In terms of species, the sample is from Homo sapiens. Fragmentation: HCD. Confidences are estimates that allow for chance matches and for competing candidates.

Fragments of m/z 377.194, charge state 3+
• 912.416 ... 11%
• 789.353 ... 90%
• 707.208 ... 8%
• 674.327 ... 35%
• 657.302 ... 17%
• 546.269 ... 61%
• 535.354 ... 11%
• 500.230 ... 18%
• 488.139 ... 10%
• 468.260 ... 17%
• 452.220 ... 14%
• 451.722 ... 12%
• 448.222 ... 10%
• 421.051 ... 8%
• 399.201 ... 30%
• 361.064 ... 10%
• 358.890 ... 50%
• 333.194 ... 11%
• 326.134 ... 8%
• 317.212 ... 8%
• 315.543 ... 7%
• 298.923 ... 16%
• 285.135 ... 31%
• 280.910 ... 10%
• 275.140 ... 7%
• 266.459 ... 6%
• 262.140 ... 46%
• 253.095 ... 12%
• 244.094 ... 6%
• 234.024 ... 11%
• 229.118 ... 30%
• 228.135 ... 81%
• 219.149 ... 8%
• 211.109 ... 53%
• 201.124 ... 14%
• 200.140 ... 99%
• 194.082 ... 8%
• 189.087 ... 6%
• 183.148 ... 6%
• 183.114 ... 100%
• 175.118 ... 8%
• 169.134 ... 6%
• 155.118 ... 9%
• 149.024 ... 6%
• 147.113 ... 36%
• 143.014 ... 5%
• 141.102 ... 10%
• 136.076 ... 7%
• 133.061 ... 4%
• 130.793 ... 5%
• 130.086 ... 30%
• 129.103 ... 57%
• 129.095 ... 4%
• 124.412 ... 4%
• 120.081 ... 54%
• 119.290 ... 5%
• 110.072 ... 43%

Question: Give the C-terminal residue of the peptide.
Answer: That is lysine (K).

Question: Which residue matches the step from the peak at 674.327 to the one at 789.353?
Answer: gap=115.026; residue=aspartate (D); residue mass=115.027

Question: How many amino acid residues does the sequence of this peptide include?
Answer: Number of residues: 9.

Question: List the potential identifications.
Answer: LNLDQFHDK [99%]

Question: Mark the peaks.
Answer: 110.072 -> imm. H, 120.081 -> imm. F, 129.103 -> y1-H2O, 130.086 -> y1-NH3, 147.113 -> y1, 200.140 -> a2, 201.124 -> internal-LD-CO, 211.109 -> b2-NH3, 228.135 -> b2, 229.118 -> internal-LD, 244.094 -> internal-DQ, 253.095 -> internal-HD, 262.140 -> y2, 285.135 -> internal-FH, 399.201 -> y3, 451.722 -> y7²⁺, 500.230 -> y8-NH3²⁺, 546.269 -> y4, 657.302 -> y5-NH3, 674.327 -> y5, 789.353 -> y6

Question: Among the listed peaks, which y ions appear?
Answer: y1, y2, y3, y4, y5, y6 and y7.

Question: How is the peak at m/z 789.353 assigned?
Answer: That's y6 at m/z 789.353, in other words the last 6 residues (DQFHDK), charge 1+.